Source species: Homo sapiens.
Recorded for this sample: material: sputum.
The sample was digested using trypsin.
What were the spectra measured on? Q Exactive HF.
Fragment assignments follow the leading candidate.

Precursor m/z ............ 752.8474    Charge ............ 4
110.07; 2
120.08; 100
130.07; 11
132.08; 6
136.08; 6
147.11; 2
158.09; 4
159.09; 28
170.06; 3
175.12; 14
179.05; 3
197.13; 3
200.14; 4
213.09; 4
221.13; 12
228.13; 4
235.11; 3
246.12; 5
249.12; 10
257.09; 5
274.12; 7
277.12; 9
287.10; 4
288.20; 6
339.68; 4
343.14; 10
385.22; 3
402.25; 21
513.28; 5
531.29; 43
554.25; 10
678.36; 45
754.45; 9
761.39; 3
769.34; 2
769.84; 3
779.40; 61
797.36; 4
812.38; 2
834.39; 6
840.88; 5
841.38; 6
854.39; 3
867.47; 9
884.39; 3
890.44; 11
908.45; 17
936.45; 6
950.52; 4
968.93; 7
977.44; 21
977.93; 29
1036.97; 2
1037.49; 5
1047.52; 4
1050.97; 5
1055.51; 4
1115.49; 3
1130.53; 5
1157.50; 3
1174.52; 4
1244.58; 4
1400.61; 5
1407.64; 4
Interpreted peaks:
  120.08 imm(F)
  779.40 y6
  678.36 y5
  531.29 y4
  977.93 b18++ iso1
  159.09 imm(W)
  977.44 b18++
  402.25 y3
  908.45 y7
  175.12 y1
  221.13 internal-TF-CO
  890.44 y7-H2O
  343.14 b3-H2O
  249.12 internal-TF
  277.12 internal-FE
  274.12 b2
  136.08 imm(Y)
  288.20 y2
  834.39 b14++
  1050.97 b19++
  246.12 a2
  1400.61 b11
  513.28 y4-H2O
  1174.52 b9
  1055.51 y8
  339.68 y5++
  200.14 internal-NL-CO
  228.13 internal-NL
  287.10 internal-GGGD
  158.09 y1-NH3
  1115.49 b20++
  1157.50 b9-NH3
  761.39 y6-H2O
  769.84 b13-NH3++ iso1
  854.39 b15-NH3++
  385.22 y3-NH3
  769.34 b13-NH3++
  110.07 imm(H)
Sequence: WSSWYNGHRPEPGLGGGDFETFENLR
Estimated probability: 0.90
Modifications: none | Mass error: -1.1 ppm | Intensity explained: 80% | Taxon: Homo sapiens | Stretches of unproven order: W1-S2, S3-R9, P10-E11, P12-L14, G15-D18